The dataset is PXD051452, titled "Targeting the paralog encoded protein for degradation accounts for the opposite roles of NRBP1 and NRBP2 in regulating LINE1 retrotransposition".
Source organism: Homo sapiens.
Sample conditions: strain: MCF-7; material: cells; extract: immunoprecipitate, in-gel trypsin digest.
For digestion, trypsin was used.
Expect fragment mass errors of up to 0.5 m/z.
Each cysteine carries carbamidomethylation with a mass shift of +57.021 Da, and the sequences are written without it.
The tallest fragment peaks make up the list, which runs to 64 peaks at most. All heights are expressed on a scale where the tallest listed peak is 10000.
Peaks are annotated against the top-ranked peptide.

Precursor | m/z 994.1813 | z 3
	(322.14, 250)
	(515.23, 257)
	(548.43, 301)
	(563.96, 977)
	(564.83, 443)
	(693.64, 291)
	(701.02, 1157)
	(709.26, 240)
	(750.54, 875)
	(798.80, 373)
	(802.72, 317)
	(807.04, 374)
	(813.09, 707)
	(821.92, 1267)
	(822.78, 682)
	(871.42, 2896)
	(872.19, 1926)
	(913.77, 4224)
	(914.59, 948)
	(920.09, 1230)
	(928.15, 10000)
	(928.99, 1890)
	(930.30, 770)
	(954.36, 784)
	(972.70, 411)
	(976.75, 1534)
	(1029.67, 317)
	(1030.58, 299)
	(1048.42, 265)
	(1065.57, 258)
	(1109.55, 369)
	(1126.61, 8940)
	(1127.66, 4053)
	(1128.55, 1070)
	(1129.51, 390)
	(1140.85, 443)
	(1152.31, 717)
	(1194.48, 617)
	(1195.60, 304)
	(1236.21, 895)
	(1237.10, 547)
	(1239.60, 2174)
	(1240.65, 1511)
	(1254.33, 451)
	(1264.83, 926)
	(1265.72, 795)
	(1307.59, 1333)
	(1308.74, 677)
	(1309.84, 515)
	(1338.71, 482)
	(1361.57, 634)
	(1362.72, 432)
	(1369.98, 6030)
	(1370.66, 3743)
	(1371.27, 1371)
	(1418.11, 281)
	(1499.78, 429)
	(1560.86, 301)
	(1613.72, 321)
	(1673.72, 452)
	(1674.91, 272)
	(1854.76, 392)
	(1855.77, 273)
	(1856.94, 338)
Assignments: 322.14 (b3-H2O) | 515.23 (y9++) | 563.96 (y10++) | 821.92 (b16++) | 871.42 (b17++) | 913.77 (y26+++) | 928.15 (b18++) | 976.75 (b19++) | 1048.42 (b11-NH3) | 1065.57 (b11) | 1109.55 (y10-NH3) | 1126.61 (y10) | 1127.66 (y10 13C) | 1140.85 (b22++) | 1152.31 (y21++) | 1194.48 (b12) | 1195.60 (b12 13C) | 1236.21 (y23++) | 1239.60 (y11) | 1240.65 (y11 13C) | 1254.33 (b24++) | 1264.83 (y24++) | 1307.59 (b13) | 1308.74 (b13 13C) | 1338.71 (y12) | 1369.98 (y26++) | 1673.72 (y15) | 1674.91 (y15 13C) | 1854.76 (b18) | 1855.77 (b18 13C)
ID: NKPLGPAGSENEIPTHVLPPCANLQAQK
Estimated confidence: firm, 99%
Close rivals: nothing close
Modifications: only the fixed ones
Molecular formula: C129H210N38O41S
Theoretical neutral mass: 2979.5236 Da
Error: -0.5 ppm
Intensity explained: 68%
Bond coverage: 13 of 27
Protein match: GDNF family receptor alpha-1 (GFRA1, P56159)
Organism: Homo sapiens
Order not fixed by the main ion series: N1-K2, P3-L4, P6-A7, G8-N11, P14-H16, P20-A22, N23-L24, Q25-K28